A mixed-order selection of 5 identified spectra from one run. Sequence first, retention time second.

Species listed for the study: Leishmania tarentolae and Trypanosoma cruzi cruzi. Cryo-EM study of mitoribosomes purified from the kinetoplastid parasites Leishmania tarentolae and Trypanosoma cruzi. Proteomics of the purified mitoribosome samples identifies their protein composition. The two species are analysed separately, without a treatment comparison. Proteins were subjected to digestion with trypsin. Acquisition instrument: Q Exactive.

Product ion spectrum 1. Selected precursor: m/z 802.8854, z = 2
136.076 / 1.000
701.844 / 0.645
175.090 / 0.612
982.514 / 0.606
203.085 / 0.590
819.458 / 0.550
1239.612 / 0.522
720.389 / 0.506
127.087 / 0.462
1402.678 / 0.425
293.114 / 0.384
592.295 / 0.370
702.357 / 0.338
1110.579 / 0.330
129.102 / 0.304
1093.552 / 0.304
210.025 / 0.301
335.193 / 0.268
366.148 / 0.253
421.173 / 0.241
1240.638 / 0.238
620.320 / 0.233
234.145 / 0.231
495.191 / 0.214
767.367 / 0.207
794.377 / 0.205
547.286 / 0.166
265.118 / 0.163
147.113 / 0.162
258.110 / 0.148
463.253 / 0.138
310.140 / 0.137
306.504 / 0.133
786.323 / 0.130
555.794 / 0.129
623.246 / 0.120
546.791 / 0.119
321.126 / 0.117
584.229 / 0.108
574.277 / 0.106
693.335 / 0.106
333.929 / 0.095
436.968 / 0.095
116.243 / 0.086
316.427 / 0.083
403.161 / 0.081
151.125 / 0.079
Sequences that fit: {"AMYEQYVKEQTSK": "99%"}
Fragment matches:
136.076 / 1.000 [imm. Y]
701.844 / 0.645 [y(11) 2+]
175.090 / 0.612 [a(2)]
982.514 / 0.606 [y(8)]
203.085 / 0.590 [b(2)]
819.458 / 0.550 [y(7)]
1239.612 / 0.522 [y(10)]
720.389 / 0.506 [y(6)]
127.087 / 0.462 [unknown]
1402.678 / 0.425 [y(11)]
293.114 / 0.384 [internal YE]
592.295 / 0.370 [y(5)]
702.357 / 0.338 [unknown]
1110.579 / 0.330 [y(9)]
129.102 / 0.304 [y(1)-H2O]
1093.552 / 0.304 [y(9)-NH3]
210.025 / 0.301 [unknown]
335.193 / 0.268 [y(3)]
366.148 / 0.253 [b(3)]
421.173 / 0.241 [internal YEQ]
1240.638 / 0.238 [unknown]
620.320 / 0.233 [y(10) 2+]
234.145 / 0.231 [y(2)]
495.191 / 0.214 [b(4)]
767.367 / 0.207 [y(12) 2+]
794.377 / 0.205 [parent-NH3 2+]
547.286 / 0.166 [y(9)-NH3 2+]
265.118 / 0.163 [internal YE-CO]
147.113 / 0.162 [y(1)]
258.110 / 0.148 [internal EQ]
463.253 / 0.138 [y(4)]
310.140 / 0.137 [unknown]
306.504 / 0.133 [unknown]
786.323 / 0.130 [unknown]
555.794 / 0.129 [y(9) 2+]
623.246 / 0.120 [b(5)]
546.791 / 0.119 [y(9)-H2O 2+]
321.126 / 0.117 [unknown]
584.229 / 0.108 [unknown]
574.277 / 0.106 [y(5)-H2O]
693.335 / 0.106 [y(11)-NH3 2+]
333.929 / 0.095 [unknown]
436.968 / 0.095 [unknown]
116.243 / 0.086 [unknown]
316.427 / 0.083 [unknown]
403.161 / 0.081 [internal YEQ-H2O]
151.125 / 0.079 [unknown]
Elution time: 71.4 minutes

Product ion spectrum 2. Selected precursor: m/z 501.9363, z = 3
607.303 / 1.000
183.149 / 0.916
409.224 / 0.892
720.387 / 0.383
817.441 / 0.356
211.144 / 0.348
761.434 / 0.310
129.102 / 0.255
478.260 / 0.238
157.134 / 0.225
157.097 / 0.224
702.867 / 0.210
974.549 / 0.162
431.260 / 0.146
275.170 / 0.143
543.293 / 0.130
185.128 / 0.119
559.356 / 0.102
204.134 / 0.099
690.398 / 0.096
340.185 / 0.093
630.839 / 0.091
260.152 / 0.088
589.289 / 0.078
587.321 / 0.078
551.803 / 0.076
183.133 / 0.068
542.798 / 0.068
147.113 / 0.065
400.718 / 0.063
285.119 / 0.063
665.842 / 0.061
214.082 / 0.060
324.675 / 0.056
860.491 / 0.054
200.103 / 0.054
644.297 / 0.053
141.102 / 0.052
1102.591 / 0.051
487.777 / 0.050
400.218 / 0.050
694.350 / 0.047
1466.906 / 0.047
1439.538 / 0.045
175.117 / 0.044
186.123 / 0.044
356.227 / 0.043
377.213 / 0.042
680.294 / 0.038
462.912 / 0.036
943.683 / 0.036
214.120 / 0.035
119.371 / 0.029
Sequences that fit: {"VGSSAQNVAMKGVAGK": "99%"}
Fragment matches:
607.303 / 1.000 [unknown]
183.149 / 0.916 [unknown]
409.224 / 0.892 [unknown]
720.387 / 0.383 [unknown]
817.441 / 0.356 [unknown]
211.144 / 0.348 [unknown]
761.434 / 0.310 [y(8)]
129.102 / 0.255 [a(2)]
478.260 / 0.238 [unknown]
157.134 / 0.225 [unknown]
157.097 / 0.224 [b(2)]
702.867 / 0.210 [y(15) 2+]
974.549 / 0.162 [y(10)]
431.260 / 0.146 [y(5)]
275.170 / 0.143 [y(3)]
543.293 / 0.130 [y(11)-NH3 2+]
185.128 / 0.119 [unknown]
559.356 / 0.102 [y(6)]
204.134 / 0.099 [y(2)]
690.398 / 0.096 [y(7)]
340.185 / 0.093 [unknown]
630.839 / 0.091 [y(13) 2+]
260.152 / 0.088 [unknown]
589.289 / 0.078 [unknown]
587.321 / 0.078 [y(12) 2+]
551.803 / 0.076 [y(11) 2+]
183.133 / 0.068 [unknown]
542.798 / 0.068 [unknown]
147.113 / 0.065 [y(1)]
400.718 / 0.063 [unknown]
285.119 / 0.063 [unknown]
665.842 / 0.061 [y(14)-NH3 2+]
214.082 / 0.060 [unknown]
324.675 / 0.056 [unknown]
860.491 / 0.054 [y(9)]
200.103 / 0.054 [unknown]
644.297 / 0.053 [b(7)]
141.102 / 0.052 [unknown]
1102.591 / 0.051 [y(11)]
487.777 / 0.050 [y(10) 2+]
400.218 / 0.050 [unknown]
694.350 / 0.047 [y(15)-NH3 2+]
1466.906 / 0.047 [unknown]
1439.538 / 0.045 [unknown]
175.117 / 0.044 [unknown]
186.123 / 0.044 [y(2)-H2O]
356.227 / 0.043 [y(4)-H2O]
377.213 / 0.042 [unknown]
680.294 / 0.038 [unknown]
462.912 / 0.036 [unknown]
943.683 / 0.036 [unknown]
214.120 / 0.035 [unknown]
119.371 / 0.029 [unknown]
Probably mixed in: LAPIETTTR [z=2] - y(1) 175.12, b(2) 185.13, y(3) 377.21, y(4) 478.26, y(5) 607.30, y(6) 720.39, y(7) 817.44
Elution time: 50.4 minutes

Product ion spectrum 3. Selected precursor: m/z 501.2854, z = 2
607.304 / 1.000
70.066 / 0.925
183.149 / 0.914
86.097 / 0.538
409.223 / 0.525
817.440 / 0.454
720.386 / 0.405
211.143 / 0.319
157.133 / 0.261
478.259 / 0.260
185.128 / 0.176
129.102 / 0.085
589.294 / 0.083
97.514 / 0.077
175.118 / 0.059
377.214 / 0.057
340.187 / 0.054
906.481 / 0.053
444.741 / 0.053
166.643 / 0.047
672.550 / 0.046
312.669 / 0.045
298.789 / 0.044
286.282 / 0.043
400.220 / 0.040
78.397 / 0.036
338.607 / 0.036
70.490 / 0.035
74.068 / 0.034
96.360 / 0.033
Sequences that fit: {"LAPIETTTR": "99%"}
Fragment matches:
607.304 / 1.000 [y(5)]
70.066 / 0.925 [imm. P]
183.149 / 0.914 [internal PI-CO]
86.097 / 0.538 [imm. L/I]
409.223 / 0.525 [y(7) 2+]
817.440 / 0.454 [y(7)]
720.386 / 0.405 [y(6)]
211.143 / 0.319 [internal PI]
157.133 / 0.261 [a(2)]
478.259 / 0.260 [y(4)]
185.128 / 0.176 [b(2)]
129.102 / 0.085 [unknown]
589.294 / 0.083 [y(5)-H2O]
97.514 / 0.077 [unknown]
175.118 / 0.059 [y(1)]
377.214 / 0.057 [y(3)]
340.187 / 0.054 [internal PIE]
906.481 / 0.053 [unknown]
444.741 / 0.053 [y(8) 2+]
166.643 / 0.047 [unknown]
672.550 / 0.046 [unknown]
312.669 / 0.045 [unknown]
298.789 / 0.044 [unknown]
286.282 / 0.043 [unknown]
400.220 / 0.040 [y(7)-H2O 2+]
78.397 / 0.036 [unknown]
338.607 / 0.036 [unknown]
70.490 / 0.035 [unknown]
74.068 / 0.034 [unknown]
96.360 / 0.033 [unknown]
Elution time: 50.8 minutes

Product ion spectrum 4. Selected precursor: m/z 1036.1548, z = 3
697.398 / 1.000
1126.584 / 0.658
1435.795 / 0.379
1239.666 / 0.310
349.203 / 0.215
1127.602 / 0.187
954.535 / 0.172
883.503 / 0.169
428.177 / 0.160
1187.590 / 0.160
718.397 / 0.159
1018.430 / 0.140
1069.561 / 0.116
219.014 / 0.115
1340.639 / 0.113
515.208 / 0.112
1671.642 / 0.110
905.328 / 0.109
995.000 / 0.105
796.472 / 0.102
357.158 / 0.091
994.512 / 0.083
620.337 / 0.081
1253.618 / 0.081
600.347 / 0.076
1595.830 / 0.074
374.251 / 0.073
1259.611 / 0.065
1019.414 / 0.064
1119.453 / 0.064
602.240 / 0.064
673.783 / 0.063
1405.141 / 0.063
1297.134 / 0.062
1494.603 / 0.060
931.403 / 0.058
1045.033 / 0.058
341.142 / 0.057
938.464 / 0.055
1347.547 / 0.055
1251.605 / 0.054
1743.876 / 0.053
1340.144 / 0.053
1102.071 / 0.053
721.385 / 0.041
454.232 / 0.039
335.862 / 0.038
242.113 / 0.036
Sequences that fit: {"SPNESSMGDITSGTFC(cam)PVIGDASVPPEKAR": "99%"}
Fragment matches:
697.398 / 1.000 [y(6)]
1126.584 / 0.658 [y(11)]
1435.795 / 0.379 [y(14)]
1239.666 / 0.310 [y(12)]
349.203 / 0.215 [y(6) 2+]
1127.602 / 0.187 [unknown]
954.535 / 0.172 [y(9)]
883.503 / 0.169 [y(8)]
428.177 / 0.160 [b(4)]
1187.590 / 0.160 [y(23) 2+]
718.397 / 0.159 [y(14) 2+]
1018.430 / 0.140 [unknown]
1069.561 / 0.116 [y(10)]
219.014 / 0.115 [unknown]
1340.639 / 0.113 [y(26) 2+ isotope]
515.208 / 0.112 [b(5)]
1671.642 / 0.110 [b(16)]
905.328 / 0.109 [b(9)]
995.000 / 0.105 [unknown]
796.472 / 0.102 [y(7)]
357.158 / 0.091 [internal C(cam)PV]
994.512 / 0.083 [y(19) 2+]
620.337 / 0.081 [y(12) 2+]
1253.618 / 0.081 [unknown]
600.347 / 0.076 [y(5)]
1595.830 / 0.074 [y(15)]
374.251 / 0.073 [y(3)]
1259.611 / 0.065 [unknown]
1019.414 / 0.064 [unknown]
1119.453 / 0.064 [b(11)]
602.240 / 0.064 [b(6)]
673.783 / 0.063 [unknown]
1405.141 / 0.063 [unknown]
1297.134 / 0.062 [unknown]
1494.603 / 0.060 [b(15)-NH3]
931.403 / 0.058 [unknown]
1045.033 / 0.058 [y(20) 2+]
341.142 / 0.057 [internal PNE]
938.464 / 0.055 [unknown]
1347.547 / 0.055 [b(14)-NH3]
1251.605 / 0.054 [unknown]
1743.876 / 0.053 [unknown]
1340.144 / 0.053 [y(26) 2+]
1102.071 / 0.053 [unknown]
721.385 / 0.041 [unknown]
454.232 / 0.039 [unknown]
335.862 / 0.038 [unknown]
242.113 / 0.036 [unknown]
Elution time: 117.6 minutes

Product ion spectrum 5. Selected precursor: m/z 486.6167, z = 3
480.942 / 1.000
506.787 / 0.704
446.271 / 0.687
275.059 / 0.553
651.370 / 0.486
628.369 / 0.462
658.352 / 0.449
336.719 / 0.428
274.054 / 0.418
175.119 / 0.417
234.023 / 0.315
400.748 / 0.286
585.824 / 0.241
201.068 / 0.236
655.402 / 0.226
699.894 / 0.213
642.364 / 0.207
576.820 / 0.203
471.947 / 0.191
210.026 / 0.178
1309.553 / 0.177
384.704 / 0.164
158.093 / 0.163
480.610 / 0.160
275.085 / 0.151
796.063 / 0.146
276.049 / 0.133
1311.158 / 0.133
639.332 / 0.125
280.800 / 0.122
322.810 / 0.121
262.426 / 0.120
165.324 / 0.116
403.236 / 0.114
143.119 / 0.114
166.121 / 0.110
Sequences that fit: {"RFVIRQPDGTLR": "99%"}
Fragment matches:
480.942 / 1.000 [parent-NH3 3+]
506.787 / 0.704 [b(8) 2+]
446.271 / 0.687 [y(4)]
275.059 / 0.553 [unknown]
651.370 / 0.486 [y(11) 2+]
628.369 / 0.462 [unknown]
658.352 / 0.449 [y(6)]
336.719 / 0.428 [b(5) 2+]
274.054 / 0.418 [unknown]
175.119 / 0.417 [y(1)]
234.023 / 0.315 [unknown]
400.748 / 0.286 [b(6) 2+]
585.824 / 0.241 [b(10) 2+]
201.068 / 0.236 [unknown]
655.402 / 0.226 [b(5)-NH3]
699.894 / 0.213 [unknown]
642.364 / 0.207 [b(11) 2+]
576.820 / 0.203 [b(10)-H2O 2+]
471.947 / 0.191 [unknown]
210.026 / 0.178 [unknown]
1309.553 / 0.177 [unknown]
384.704 / 0.164 [y(7)-H2O 2+]
158.093 / 0.163 [y(1)-NH3]
480.610 / 0.160 [parent-H2O 3+]
275.085 / 0.151 [unknown]
796.063 / 0.146 [unknown]
276.049 / 0.133 [unknown]
1311.158 / 0.133 [unknown]
639.332 / 0.125 [unknown]
280.800 / 0.122 [unknown]
322.810 / 0.121 [unknown]
262.426 / 0.120 [unknown]
165.324 / 0.116 [unknown]
403.236 / 0.114 [unknown]
143.119 / 0.114 [unknown]
166.121 / 0.110 [unknown]
Elution time: 70.7 minutes